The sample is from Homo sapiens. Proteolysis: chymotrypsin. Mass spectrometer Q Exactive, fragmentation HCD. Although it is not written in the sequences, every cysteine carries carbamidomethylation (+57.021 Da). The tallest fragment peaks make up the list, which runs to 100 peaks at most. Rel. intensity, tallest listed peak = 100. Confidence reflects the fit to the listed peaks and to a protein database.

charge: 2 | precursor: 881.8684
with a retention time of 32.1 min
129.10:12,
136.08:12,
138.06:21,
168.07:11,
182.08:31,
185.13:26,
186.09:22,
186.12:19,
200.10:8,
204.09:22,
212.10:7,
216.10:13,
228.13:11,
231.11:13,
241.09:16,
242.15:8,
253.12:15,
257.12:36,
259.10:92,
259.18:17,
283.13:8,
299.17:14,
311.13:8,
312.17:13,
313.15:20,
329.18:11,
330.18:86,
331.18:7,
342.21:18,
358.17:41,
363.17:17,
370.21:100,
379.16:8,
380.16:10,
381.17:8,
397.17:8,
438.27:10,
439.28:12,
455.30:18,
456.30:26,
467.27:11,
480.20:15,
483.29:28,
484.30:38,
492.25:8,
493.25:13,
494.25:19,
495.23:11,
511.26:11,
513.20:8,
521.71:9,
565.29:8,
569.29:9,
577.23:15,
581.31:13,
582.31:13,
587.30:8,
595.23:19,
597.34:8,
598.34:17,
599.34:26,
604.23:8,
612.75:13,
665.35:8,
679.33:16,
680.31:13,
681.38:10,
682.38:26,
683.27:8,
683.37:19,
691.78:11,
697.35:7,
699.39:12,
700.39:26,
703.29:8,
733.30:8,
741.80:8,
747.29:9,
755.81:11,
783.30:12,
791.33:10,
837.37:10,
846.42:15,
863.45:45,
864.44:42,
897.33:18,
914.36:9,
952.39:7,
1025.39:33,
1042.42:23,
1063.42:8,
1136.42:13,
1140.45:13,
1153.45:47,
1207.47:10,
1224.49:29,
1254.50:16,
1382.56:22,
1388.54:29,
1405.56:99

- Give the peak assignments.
  y1 +Y: 182.08
y2 +A: 253.12
y3 +Q: 381.17
y9: 1063.42
y12 +PNM: 1405.56
y12^2: 703.29
b3 +GSN: 259.10
b4 +V: 358.17
b8: 837.37
b9 +N(deam): 952.39
b11 +GM: 1140.45
b12 +N: 1254.50
b13 +Q: 1382.56
b13^2: 691.78
b14^2 +Q: 755.81
b15^2 +A: 791.33
y3-H2O: 363.17
y12-NH3: 1388.54
b3-H2O: 241.09
b13-NH3^2: 683.27
b14-NH3^2: 747.29
a3: 231.11
a4: 330.18
int(PNMH): 480.20
int(PNMHN(deam)): 595.23
immonium Y: 136.08

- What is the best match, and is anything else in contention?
  GSNVPNMHN(deam)GMNQQAY (0.98)

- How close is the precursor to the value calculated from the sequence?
  Taking 881.8672 as the calculated m/z, the error equals +1.3 ppm.

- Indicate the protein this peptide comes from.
  Probable ATP-dependent RNA helicase DDX5 (DDX5, P17844), residues 578 to 593.